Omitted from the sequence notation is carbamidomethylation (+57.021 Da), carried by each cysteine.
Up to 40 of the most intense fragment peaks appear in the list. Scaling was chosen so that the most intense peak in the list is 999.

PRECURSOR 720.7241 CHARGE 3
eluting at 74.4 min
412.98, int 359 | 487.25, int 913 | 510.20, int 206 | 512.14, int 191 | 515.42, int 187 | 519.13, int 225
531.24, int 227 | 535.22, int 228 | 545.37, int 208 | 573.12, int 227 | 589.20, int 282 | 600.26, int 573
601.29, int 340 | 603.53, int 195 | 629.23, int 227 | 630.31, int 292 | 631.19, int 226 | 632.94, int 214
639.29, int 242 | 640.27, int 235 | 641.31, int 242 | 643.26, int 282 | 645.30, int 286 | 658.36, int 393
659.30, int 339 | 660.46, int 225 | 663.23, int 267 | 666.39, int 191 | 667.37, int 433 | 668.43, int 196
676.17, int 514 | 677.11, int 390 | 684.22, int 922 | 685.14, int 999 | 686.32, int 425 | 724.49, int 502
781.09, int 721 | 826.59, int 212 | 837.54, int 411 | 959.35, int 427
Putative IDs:
  DQPNPAELIDAGIILLPQSR (60%)
Neutral mass: 2159.150 Da
Fragment matches:
487.25,y4+
535.22,b5-NH3+
600.26,y5+
724.49,b14++
781.09,b15++
826.59,y7+
837.54,b16++
959.35,y18++

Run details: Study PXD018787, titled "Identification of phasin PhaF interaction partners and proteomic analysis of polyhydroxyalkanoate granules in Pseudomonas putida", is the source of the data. Organism(s): Pseudomonas putida KT2440. Conditions of this sample: strain: KT2440; material: PHA granules; medium: M63 nitrogen-limited minimal medium with 15 mM sodium octanoate; time: 24 hours; extract: sucrose gradient granule isolation. The proteins had been digested by trypsin. Mass spectrometer: LTQ Orbitrap Velos. Fragmentation method: CID. MS2 resolution: low (0.5 m/z tolerance).